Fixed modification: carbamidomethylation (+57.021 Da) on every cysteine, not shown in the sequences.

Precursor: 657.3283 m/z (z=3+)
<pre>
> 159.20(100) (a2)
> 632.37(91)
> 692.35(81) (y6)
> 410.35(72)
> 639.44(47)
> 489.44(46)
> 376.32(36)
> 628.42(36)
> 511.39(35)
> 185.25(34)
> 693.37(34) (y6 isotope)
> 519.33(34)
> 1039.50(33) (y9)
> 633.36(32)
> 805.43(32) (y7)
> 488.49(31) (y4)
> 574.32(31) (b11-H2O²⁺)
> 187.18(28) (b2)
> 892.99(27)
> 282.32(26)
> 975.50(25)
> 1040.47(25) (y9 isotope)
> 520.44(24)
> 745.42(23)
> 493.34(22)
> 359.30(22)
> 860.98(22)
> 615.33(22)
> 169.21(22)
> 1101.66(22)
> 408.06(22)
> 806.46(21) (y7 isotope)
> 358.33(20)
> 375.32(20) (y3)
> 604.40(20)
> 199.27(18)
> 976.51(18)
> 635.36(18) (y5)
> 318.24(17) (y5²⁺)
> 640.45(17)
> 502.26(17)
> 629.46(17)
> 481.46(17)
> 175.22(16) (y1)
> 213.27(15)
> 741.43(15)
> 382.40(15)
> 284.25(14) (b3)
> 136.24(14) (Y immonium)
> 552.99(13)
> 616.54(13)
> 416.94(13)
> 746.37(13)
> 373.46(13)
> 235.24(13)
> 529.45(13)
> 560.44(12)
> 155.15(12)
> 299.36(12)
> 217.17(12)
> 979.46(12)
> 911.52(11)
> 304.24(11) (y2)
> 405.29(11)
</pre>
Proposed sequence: SVPGYSNIISM(+15.99)IGM(+15.99)LAER - 0.99
Mods: oxidation on M11 and oxidation on M14 | Monoisotopic mass: 1968.9649 Da | Precursor error: -0.9 ppm

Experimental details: Sample from Salmonella phage SPN3US. The sample: material: cells; medium: M9CA medium with glucose. Peptides were generated by digestion with trypsin. Instrument used: Orbitrap Fusion Lumos. Expect fragment mass errors of up to 0.5 m/z.